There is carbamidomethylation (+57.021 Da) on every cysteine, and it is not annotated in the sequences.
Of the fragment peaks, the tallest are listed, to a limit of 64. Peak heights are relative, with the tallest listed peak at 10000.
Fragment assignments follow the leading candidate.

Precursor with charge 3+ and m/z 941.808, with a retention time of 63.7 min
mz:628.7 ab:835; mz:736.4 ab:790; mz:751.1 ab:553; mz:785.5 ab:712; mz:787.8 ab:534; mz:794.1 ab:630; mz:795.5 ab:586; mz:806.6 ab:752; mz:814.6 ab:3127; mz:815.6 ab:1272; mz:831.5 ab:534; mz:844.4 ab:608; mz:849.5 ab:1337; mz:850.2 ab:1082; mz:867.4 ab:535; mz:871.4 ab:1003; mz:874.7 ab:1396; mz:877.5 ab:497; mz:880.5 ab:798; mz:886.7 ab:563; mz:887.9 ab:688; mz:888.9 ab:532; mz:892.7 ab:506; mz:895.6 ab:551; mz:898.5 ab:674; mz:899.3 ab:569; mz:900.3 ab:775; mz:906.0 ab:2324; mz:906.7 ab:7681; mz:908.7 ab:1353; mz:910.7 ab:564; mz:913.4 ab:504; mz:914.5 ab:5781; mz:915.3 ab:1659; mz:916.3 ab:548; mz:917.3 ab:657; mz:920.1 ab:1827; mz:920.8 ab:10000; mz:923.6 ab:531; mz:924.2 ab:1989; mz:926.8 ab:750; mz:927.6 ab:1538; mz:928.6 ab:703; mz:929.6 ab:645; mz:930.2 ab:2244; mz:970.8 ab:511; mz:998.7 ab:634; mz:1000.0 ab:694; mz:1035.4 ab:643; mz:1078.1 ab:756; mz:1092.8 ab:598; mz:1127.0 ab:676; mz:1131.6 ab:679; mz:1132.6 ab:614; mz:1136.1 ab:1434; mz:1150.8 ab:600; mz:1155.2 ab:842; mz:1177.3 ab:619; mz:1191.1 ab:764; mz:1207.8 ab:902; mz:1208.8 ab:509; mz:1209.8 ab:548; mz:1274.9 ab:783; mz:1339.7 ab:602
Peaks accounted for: y13++ (751.1), y7 (814.6), y7 isotope (815.6), b7 (867.4), y15++ (871.4), y16-H2O++ (906.0), y16++ (914.5), y8 (927.6), y8 isotope (928.6), y9 (998.7), y19++ (1092.8), y20++ (1136.1), y21++ (1209.8)
Rank 1: EFEM[+15.9949]SNLQSKIEDEQ[+0.9840]AIGIQLQKK - possible, 50%; or EFEM[+15.9949]SNLQ[+0.9840]SKIEDEQAIGIQLQKK - unlikely, 25%; or EFEM[+15.9949]SN[+0.9840]LQSKIEDEQAIGIQLQKK - unlikely, 5%; or EFEM[+15.9949]SNLQSKIEDEQAIGIQLQ[+0.9840]KK - unlikely, 5%
Same sequence; the site is what is uncertain.
Taxon: Mus musculus

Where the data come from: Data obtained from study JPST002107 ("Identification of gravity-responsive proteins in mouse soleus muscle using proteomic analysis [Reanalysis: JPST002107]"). The sample analysed here came from Mus musculus. Proteomic study of mouse soleus muscle under altered gravity (spaceflight, hypergravity and hindlimb unloading) to find gravity-responsive proteins linked to muscle and bone loss. Muscles from male C57BL/6J mice were analysed against matched controls, and soluble and insoluble protein fractions appear to have been measured separately. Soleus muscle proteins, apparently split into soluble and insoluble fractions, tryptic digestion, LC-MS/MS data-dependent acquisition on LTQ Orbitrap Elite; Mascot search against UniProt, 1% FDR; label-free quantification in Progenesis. Digestion was done with trypsin. The spectra come from LTQ Orbitrap Elite, and fragmentation was by CID. Fragment m/z values are accurate only to about 0.5.